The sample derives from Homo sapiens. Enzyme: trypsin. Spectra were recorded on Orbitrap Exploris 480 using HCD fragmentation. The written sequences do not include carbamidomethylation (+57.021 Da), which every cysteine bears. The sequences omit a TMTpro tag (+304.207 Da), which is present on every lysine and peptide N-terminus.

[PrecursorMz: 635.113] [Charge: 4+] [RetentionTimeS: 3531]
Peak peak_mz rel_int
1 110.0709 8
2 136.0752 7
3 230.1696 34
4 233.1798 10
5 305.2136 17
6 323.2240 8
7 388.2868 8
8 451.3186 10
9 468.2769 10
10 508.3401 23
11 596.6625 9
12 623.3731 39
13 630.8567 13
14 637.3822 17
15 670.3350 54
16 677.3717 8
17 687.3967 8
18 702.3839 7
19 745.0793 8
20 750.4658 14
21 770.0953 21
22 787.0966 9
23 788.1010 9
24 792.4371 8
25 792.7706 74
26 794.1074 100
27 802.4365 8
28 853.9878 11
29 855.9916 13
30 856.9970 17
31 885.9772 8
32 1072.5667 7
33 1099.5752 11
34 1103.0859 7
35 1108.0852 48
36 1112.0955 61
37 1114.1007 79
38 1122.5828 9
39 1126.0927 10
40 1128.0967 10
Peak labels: 451.3186 y1 +K | 508.3401 y2 +G | 637.3822 y3 +E | 750.4658 y4 +I | 623.3731 y11^3+ | 468.2769 b1 +Y | 670.3350 b3 +SD | 630.8567 b6^2+ +ASK | 687.3967 b7^2+ +L | 596.6625 b10^3+ +REE | 677.3717 b12^3+ +IE | 885.9772 b10-NH3^2+ | 136.0752 Imm-Y | 305.2136 intact tag
Rank 1: YSDASKLREEIEGK (confidence 99%)
Molecular formula: C93[13C]21H188N22[15N]6O35 | Explained intensity: 29% | Protein match: Periostin (POSTN, Q15063) | Organism: Homo sapiens | Neutral mass: 2536.423 Da